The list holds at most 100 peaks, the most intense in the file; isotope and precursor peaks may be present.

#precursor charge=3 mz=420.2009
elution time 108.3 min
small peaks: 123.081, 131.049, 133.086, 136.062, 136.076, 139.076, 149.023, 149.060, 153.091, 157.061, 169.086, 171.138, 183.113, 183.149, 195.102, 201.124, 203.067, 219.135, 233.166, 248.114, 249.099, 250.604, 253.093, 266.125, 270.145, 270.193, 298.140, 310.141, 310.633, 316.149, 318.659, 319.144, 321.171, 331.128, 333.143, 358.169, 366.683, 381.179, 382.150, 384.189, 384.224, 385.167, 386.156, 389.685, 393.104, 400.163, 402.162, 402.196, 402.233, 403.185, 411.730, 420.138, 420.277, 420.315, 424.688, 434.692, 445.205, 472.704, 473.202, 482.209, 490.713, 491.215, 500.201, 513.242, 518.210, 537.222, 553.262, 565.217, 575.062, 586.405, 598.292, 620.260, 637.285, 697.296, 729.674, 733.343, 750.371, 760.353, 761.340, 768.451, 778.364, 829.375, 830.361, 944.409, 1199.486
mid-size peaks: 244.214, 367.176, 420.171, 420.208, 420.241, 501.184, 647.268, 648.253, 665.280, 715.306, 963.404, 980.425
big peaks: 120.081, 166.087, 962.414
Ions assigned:
- y1+ +F, 166.087
- b2+ +QH, 266.125
- b3+ +H, 403.185
- b4+ +D, 518.210
- b5+ +F, 665.280
- b5++, 333.143
- b6+ +L, 778.364
- b6++, 389.685
- b8+ +SD, 980.425
- b8++, 490.713
- b2-H2O+, 248.114
- b2-NH3+, 249.099
- b3-NH3+, 386.156
- b4-H2O+, 500.201
- b4-NH3+, 501.184
- b4-H2O++, 250.604
- b5-H2O+, 647.268
- b5-NH3+, 648.253
- b6-H2O+, 760.353
- b6-NH3+, 761.340
- b7-NH3++, 424.688
- b8-H2O+, 962.414
- b8-NH3+, 963.404
- a5+, 637.285
- a6+, 750.371
- int. LS-H2O, 183.113
- int. LS, 201.124
- int. SD, 203.067
- int. HD, 253.093
- int. LSD-H2O, 298.140
- int. LSD, 316.149
- int. HDF, 400.163
- int. HDFL, 513.242
- int. HHDF, 537.222
- immonium F, 120.081
Top candidate: QHHDFLSDLF
Match probability: 99%
PTMs: none | Share of listed intensity explained: 60% | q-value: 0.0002 | Precursor neutral mass: 1257.581 Da | Order not shown by the fragments: Q1-H2, S7-D8

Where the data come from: The sample was taken from Homo sapiens. Conditions of this sample: material: primary tumor tissue (colon); clinical group: colorectal adenocarcinoma; extract: HLA class I peptides (W6/32 immunoprecipitation). Protease: none. Acquisition instrument: Orbitrap Ascend.